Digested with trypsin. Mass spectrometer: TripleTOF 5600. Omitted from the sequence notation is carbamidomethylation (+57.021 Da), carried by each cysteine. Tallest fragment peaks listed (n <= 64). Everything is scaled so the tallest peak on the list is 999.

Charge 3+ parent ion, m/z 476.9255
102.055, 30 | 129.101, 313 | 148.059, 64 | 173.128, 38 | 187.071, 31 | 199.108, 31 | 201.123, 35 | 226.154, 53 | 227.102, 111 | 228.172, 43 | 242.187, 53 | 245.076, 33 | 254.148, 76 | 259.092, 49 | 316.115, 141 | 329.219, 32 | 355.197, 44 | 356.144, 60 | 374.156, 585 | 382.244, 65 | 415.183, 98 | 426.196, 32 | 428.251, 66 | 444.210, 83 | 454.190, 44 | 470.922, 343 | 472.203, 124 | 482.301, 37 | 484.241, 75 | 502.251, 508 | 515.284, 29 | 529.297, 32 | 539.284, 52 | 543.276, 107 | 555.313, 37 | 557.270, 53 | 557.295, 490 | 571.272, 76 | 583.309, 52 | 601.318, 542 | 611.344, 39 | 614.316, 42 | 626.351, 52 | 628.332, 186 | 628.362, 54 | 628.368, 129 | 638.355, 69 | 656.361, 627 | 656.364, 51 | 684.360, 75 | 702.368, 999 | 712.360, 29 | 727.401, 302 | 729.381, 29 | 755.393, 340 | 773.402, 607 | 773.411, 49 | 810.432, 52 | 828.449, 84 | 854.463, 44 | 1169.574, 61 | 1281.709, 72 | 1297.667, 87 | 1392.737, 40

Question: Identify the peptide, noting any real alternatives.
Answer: IKADEVATVKPEE (confident, 99%)

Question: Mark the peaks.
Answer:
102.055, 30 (immonium E) | 129.101, 313 (unknown) | 148.059, 64 (y1+) | 173.128, 38 (internal-TV-CO) | 187.071, 31 (internal-AD) | 199.108, 31 (internal-PE-CO) | 201.123, 35 (internal-TV) | 226.154, 53 (internal-KP) | 227.102, 111 (internal-PE) | 228.172, 43 (internal-VK) | 242.187, 53 (b2+) | 245.076, 33 (internal-DE) | 254.148, 76 (unknown) | 259.092, 49 (y2-H2O+) | 316.115, 141 (internal-ADE) | 329.219, 32 (internal-TVK) | 355.197, 44 (b7-H2O++) | 356.144, 60 (y3-H2O+) | 374.156, 585 (y3+) | 382.244, 65 (unknown) | 415.183, 98 (internal-ADEV) | 426.196, 32 (unknown) | 428.251, 66 (b4+) | 444.210, 83 (internal-KADE) | 454.190, 44 (unknown) | 470.922, 343 (p-H2O+++) | 472.203, 124 (unknown) | 482.301, 37 (unknown) | 484.241, 75 (y4-H2O+) | 502.251, 508 (y4+) | 515.284, 29 (unknown) | 529.297, 32 (a5+) | 539.284, 52 (b5-H2O+) | 543.276, 107 (unknown) | 555.313, 37 (unknown) | 557.270, 53 (unknown) | 557.295, 490 (b5+) | 571.272, 76 (unknown) | 583.309, 52 (y5-H2O+) | 601.318, 542 (y5+) | 611.344, 39 (unknown) | 614.316, 42 (unknown) | 626.351, 52 (unknown) | 628.332, 186 (unknown) | 628.362, 54 (unknown) | 628.368, 129 (a6+) | 638.355, 69 (b6-H2O+) | 656.361, 627 (b6+) | 656.364, 51 (unknown) | 684.360, 75 (y6-H2O+) | 702.368, 999 (y6+) | 712.360, 29 (unknown) | 727.401, 302 (b7+) | 729.381, 29 (unknown) | 755.393, 340 (y7-H2O+) | 773.402, 607 (y7+) | 773.411, 49 (unknown) | 810.432, 52 (b8-H2O+) | 828.449, 84 (b8+) | 854.463, 44 (y8-H2O+) | 1169.574, 61 (y11-H2O+) | 1281.709, 72 (b12+) | 1297.667, 87 (y12-H2O+) | 1392.737, 40 (unknown)